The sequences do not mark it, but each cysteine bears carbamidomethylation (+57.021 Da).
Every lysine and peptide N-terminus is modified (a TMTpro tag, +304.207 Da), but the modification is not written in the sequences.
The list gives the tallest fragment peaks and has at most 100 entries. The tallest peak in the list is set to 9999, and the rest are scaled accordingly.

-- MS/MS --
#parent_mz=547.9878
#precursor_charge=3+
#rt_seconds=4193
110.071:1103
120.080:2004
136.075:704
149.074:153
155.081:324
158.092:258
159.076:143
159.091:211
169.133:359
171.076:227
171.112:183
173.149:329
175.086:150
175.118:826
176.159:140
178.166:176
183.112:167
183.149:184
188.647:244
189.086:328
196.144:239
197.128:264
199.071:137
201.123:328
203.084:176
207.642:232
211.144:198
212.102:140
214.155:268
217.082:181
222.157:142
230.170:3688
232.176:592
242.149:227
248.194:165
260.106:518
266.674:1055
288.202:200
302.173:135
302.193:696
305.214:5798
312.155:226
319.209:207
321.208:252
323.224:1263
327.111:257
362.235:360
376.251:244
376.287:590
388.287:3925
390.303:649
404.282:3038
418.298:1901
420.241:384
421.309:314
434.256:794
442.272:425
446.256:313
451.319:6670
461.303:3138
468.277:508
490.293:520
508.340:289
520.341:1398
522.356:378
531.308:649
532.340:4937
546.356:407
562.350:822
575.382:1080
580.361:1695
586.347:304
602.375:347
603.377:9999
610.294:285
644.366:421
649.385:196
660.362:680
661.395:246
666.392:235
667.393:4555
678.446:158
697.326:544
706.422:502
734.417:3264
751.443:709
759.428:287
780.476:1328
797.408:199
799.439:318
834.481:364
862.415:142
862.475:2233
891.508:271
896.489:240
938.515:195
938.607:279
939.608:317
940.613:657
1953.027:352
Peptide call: VQAMQISEK
Match confidence: confident, 99%
Chemical formula: C59[13C]14H126N14[15N]4O21S; Calculated monoisotopic mass: 1640.9417 Da; Error: -0.1 ppm; Explained intensity: 55%; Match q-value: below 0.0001; Protein's organism: Mus musculus; Observed mass: 1640.942 Da
Matched peaks: 183.112 [int(IS-18)], 189.086 [int(SE-28)], 199.071 [int(SE-18)], 201.123 [int(IS)], 203.084 [int(AM)], 214.155 [int(QI-28)], 217.082 [int(SE)], 242.149 [int(QI)], 260.106 [int(MQ)], 305.214 [whole tag], 376.287 [a1], 404.282 [b1], 446.256 [y5-17^2+], 451.319 [y1], 532.340 [b2], 562.350 [y2-18], 575.382 [a3], 580.361 [y2], 586.347 [b3-17], 603.377 [b3], 649.385 [y3-18], 667.393 [y3], 706.422 [a4], 734.417 [b4], 780.476 [y4], 834.481 [a5], 862.475 [b5], 891.508 [y5-17]

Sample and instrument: Material from Mus musculus was analysed. Sample details: material: chondrocytes; extract: total protein (unenriched); fraction: 09. Digest: trypsin. Acquisition was done on Orbitrap Fusion Lumos.